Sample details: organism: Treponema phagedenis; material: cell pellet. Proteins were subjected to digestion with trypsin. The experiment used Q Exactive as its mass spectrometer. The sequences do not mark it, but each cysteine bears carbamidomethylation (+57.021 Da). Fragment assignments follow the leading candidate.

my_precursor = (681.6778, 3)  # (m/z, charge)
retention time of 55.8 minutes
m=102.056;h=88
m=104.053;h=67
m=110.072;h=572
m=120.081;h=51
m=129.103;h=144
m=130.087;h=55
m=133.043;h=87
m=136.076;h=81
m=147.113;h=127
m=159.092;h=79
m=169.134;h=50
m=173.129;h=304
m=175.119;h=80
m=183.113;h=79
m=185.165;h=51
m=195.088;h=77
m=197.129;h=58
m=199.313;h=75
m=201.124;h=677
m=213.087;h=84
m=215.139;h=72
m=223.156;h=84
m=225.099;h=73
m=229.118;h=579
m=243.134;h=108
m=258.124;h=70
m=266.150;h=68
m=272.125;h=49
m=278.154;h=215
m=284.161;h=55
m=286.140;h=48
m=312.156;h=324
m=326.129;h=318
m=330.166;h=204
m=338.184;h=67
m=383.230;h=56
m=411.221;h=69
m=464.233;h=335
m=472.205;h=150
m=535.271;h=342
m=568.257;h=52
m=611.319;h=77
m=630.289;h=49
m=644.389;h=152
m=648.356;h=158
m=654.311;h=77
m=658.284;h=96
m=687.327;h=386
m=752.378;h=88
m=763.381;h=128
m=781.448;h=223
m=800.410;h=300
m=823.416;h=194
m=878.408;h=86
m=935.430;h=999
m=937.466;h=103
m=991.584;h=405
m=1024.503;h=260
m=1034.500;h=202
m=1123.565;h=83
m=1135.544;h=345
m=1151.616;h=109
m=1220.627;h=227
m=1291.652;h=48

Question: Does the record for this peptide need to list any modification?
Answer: No, nothing to report.

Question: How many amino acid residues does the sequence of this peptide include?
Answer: 17 residues long.

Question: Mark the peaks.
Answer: 175.119 [y1 +R], 338.184 [y2 +Y], 687.327 [y4 +WY], 800.410 [y5 +I], 937.466 [y6 +H], 1024.503 [y7 +S], 1123.565 [y8 +V], 1220.627 [y9 +P], 1291.652 [y10 +A], 326.129 [b3 +MGH], 568.257 [b5 +IE], 752.378 [b7 +LA], 823.416 [b8 +A], 266.150 [int PVS-H2O], 284.161 [int PVS], 102.056 [E immonium], 104.053 [M immonium], 110.072 [H immonium], 136.076 [Y immonium], 159.092 [W immonium]

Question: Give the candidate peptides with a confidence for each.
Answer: MGHIELAAPVSHIWYYR
Certainty: 90%
Likely also present: VETVGDDIAWMK/2 at m/z 682.33, with 147.113 [y1], 229.118 [b2], 278.154 [y2], 330.166 [b3], 464.233 [y3], 535.271 [y4], 648.356 [y5], 763.381 [y6], 878.408 [y7], 935.430 [y8], 1034.500 [y9], 1135.544 [y10]